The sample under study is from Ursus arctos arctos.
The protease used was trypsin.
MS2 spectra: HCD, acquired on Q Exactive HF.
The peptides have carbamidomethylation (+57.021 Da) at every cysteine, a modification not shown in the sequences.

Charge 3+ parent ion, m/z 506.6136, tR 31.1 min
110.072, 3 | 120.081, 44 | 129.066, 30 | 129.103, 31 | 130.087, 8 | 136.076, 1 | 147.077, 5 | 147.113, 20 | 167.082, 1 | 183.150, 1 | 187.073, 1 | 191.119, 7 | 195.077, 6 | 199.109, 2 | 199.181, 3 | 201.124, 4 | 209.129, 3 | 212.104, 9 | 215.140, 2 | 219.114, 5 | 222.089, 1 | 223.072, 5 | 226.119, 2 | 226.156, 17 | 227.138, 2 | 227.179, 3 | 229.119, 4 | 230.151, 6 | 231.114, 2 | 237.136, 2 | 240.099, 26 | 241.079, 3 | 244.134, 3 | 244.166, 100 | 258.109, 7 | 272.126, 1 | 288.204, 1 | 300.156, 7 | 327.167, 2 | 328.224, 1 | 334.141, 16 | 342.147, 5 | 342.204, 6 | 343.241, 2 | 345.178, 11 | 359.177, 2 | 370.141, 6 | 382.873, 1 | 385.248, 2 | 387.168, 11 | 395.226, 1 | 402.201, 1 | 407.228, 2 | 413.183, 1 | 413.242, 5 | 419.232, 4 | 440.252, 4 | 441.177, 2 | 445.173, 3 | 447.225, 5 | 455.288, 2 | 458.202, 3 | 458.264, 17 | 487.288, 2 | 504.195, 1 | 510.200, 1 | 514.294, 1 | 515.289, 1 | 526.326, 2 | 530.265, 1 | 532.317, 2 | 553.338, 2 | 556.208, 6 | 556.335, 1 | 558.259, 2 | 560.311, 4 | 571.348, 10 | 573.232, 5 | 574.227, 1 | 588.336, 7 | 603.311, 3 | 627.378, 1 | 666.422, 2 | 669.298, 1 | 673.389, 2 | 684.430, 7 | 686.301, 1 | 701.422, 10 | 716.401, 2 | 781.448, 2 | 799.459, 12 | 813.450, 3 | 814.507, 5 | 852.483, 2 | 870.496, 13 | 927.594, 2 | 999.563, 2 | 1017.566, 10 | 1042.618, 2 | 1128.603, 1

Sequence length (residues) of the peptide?
The peptide has 13 residues.

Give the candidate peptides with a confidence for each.
EQFADLLLTKDPK
ID confidence: 99%

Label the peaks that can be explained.
120.08 [immonium F]; 129.10 [y1-H2O]; 130.09 [y1-NH3]; 147.11 [y1]; 187.07 [internal-AD]; 191.12 [internal-FA-CO]; 201.12 [internal-DL-CO]; 215.14 [internal-LT]; 219.11 [internal-FA]; 226.16 [y2-H2O]; 227.14 [y2-NH3]; 229.12 [internal-DL]; 230.15 [internal-TK]; 240.10 [b2-H2O]; 244.17 [y2]; 258.11 [b2]; 300.16 [internal-ADL]; 327.17 [internal-TKD-H2O]; 328.22 [internal-LLT]; 334.14 [internal-FAD]; 342.20 [internal-DLL]; 345.18 [internal-TKD]; 387.17 [b3-H2O]; 413.24 [internal-ADLL]; 447.23 [internal-FADL]; 455.29 [internal-DLLL]; 458.20 [b4-H2O]; 458.26 [internal-LTKD]; 487.29 [y4]; 573.23 [b5-H2O]; 588.34 [y5]; 701.42 [y6]; 814.51 [y7]; 927.59 [y8]; 1042.62 [y9]